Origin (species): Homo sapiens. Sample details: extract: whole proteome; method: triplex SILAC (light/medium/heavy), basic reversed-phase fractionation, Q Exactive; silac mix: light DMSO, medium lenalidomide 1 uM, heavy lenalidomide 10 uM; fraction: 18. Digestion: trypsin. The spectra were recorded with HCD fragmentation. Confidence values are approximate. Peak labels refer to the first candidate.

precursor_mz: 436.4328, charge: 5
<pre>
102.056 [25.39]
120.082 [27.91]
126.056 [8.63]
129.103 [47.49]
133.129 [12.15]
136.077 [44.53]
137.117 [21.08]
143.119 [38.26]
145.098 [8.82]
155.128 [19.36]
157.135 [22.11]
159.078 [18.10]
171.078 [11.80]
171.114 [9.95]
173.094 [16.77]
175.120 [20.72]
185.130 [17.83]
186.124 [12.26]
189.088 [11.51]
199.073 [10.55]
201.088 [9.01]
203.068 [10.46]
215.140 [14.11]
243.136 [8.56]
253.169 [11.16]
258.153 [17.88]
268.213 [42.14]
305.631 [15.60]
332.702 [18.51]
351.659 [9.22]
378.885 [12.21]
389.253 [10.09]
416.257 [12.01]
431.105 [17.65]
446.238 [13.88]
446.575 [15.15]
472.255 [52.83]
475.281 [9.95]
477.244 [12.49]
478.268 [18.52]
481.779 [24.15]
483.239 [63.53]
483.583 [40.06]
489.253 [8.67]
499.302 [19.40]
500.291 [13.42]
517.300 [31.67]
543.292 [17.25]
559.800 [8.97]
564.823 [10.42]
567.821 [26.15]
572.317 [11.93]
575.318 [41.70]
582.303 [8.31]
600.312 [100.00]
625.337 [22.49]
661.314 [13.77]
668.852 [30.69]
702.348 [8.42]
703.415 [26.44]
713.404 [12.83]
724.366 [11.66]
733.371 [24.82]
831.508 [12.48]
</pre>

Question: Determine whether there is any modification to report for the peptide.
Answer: The answer is no.

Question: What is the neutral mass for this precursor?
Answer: The value is 2177.128 Da, the product of (m/z − 1.00728) and 5.

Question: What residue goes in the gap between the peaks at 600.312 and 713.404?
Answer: The gap amounts to 113.092; the matching residue is leucine or isoleucine (L/I) at residue mass 113.084.

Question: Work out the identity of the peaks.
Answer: 175.120 (y1 +R); 389.253 (y3 +TL); 575.318 (y5 +GE); 703.415 (y6 +K); 831.508 (y7 +K); 416.257 (y7++); 481.779 (y8++ +M); 517.300 (y9++ +A); 567.821 (y10++ +T); 378.885 (y10+++); 625.337 (y11++ +D); 668.852 (y12++ +S); 446.238 (y12+++); 733.371 (y13++ +E); 489.253 (y13+++); 472.255 (b4); 543.292 (b5 +A); 600.312 (b6 +G); 713.404 (b7 +L); 186.124 (y3-H2O++); 500.291 (y4-H2O); 724.366 (y13-H2O++); 253.169 (b2-NH3); 582.303 (b6-H2O); 572.317 (a6); 143.119 (internal-GL-CO); 145.098 (internal-TA-CO); 171.114 (internal-GL); 173.094 (internal-TA); 203.068 (internal-SD); 215.140 (internal-TL); 243.136 (internal-LE); 102.056 (Imm-E); 446.575 (y12+++ M+1)

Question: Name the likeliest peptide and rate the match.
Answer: LRSDAGLESDTAMKKGETLR
Probability correct: 0.99
Alternatives: nothing close

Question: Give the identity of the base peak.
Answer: Ion: b6. m/z: 600.312. Corresponds to the first 6 residues (LRSDAG), charge 1+.

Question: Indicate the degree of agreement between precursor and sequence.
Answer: The error is +7.6 ppm, given a calculated m/z of 436.4295.

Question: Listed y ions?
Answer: y1, y3, y5, y6, y7, y8, y9, y10, y11, y12 and y13.